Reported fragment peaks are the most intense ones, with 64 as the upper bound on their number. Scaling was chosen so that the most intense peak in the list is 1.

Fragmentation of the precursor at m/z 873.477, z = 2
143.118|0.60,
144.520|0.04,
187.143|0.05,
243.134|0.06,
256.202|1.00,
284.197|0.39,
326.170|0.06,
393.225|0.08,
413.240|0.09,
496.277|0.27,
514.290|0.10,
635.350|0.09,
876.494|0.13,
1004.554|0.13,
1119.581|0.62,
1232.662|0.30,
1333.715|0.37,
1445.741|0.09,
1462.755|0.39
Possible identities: {"(+57.02)-LLETIDQLQLEFAR": "about even"}
Measured neutral mass: 1744.939 Da
Ions assigned:
143.118|0.60 "a1",
144.520|0.04 "?",
187.143|0.05 "?",
243.134|0.06 "internal-LE",
256.202|1.00 "a2",
284.197|0.39 "b2",
326.170|0.06 "?",
393.225|0.08 "y3",
413.240|0.09 "b3",
496.277|0.27 "b4-H2O",
514.290|0.10 "b4",
635.350|0.09 "y5",
876.494|0.13 "y7",
1004.554|0.13 "y8",
1119.581|0.62 "y9",
1232.662|0.30 "y10",
1333.715|0.37 "y11",
1445.741|0.09 "y12-NH3",
1462.755|0.39 "y12"

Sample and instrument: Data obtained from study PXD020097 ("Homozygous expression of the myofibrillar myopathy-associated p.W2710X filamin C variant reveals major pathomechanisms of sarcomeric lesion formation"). The sample originates from Mus musculus. Sample conditions: material: soleus muscle fiber sarcoplasm, laser-microdissected; extract: tryptic digest. Protein digestion was performed with trypsin. The data come from Q Exactive.